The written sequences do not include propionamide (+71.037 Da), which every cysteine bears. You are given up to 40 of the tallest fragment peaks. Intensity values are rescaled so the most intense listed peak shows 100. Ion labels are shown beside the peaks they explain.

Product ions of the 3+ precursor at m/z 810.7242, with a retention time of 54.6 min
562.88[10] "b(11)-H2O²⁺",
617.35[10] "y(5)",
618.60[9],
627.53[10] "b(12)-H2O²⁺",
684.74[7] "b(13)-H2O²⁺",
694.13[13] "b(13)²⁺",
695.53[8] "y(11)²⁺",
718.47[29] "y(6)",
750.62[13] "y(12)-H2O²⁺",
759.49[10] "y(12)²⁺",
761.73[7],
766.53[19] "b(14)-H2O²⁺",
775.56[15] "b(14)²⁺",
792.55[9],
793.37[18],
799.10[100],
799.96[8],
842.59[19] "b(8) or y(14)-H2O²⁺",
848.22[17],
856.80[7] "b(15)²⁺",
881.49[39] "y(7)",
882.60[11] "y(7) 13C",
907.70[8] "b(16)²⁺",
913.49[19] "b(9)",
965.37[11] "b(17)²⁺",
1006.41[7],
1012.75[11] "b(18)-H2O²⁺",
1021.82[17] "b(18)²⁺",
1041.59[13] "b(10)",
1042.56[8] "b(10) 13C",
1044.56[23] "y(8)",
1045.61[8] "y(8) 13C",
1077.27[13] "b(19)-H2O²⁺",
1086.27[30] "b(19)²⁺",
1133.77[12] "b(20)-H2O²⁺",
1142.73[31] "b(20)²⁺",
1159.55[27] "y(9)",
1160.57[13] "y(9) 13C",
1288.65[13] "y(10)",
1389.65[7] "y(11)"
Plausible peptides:
1) ATTKPDDLAQTEDYYTDLELK, probability 99%
Chemical formula: C106H164N24O41
Precursor mass error: +0.9 ppm
Explained intensity: 73%
Cleavages seen: 12 of 20
Neutral mass: 2429.151 Da
Order not shown by the fragments: A1-A9

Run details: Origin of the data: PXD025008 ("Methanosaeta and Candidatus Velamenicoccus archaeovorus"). The sample: run type: fraction series; organism: Methanosaeta and Candidatus Velamenicoccus archaeovorus (enrichment culture); material: cells; medium: methanogenic medium with limonene as carbon source; extract: 10 000 S pellet (10kS cells); fraction: gel slice 04. The peptides result from digestion with trypsin. Instrument = LTQ Orbitrap Velos; fragmentation = CID. Low-resolution MS/MS; allow 0.5 m/z on fragment masses.